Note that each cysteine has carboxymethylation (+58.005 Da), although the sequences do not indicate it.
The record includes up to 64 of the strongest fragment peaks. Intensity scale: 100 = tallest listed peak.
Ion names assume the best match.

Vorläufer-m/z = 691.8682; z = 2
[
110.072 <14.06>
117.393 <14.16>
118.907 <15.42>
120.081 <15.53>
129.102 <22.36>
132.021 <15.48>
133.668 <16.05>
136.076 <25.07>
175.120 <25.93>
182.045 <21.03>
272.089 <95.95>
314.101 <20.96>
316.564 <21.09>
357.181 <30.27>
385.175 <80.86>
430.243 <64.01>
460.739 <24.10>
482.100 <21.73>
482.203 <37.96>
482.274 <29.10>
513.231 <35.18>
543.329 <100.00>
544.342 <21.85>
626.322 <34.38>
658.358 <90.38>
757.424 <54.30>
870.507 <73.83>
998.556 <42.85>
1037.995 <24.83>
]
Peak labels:
y1+	175.120
b2+	272.089
a3+	357.181
b3+	385.175
y4+	430.243
b4+	513.231
y5+	543.329
b5+	626.322
y6+	658.358
y7+	757.424
y8+	870.507
y9+	998.556
Best hit: (fo)-NELQLVDLPTGR (confidence 90%)
Mods: formylation on the N-terminus; Calculated monoisotopic mass: 1381.7201 Da; Precursor error: +1.2 ppm; Explained intensity: 67%; Bond coverage: 8 of 11; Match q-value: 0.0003; Source protein: WD repeat-containing protein 11 (WDR11, Q9BZH6); Location: 545-556; Residues the ladder does not order: N1-E2, P9-G11

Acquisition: Source organism: Homo sapiens. Recorded for this sample: material: immortalized podocytes, streptavidin pulldown; treatment: BioID bait Rac1; genotype: wild type. The peptides come from proteins digested with trypsin. Mass spectrometer: Orbitrap Fusion.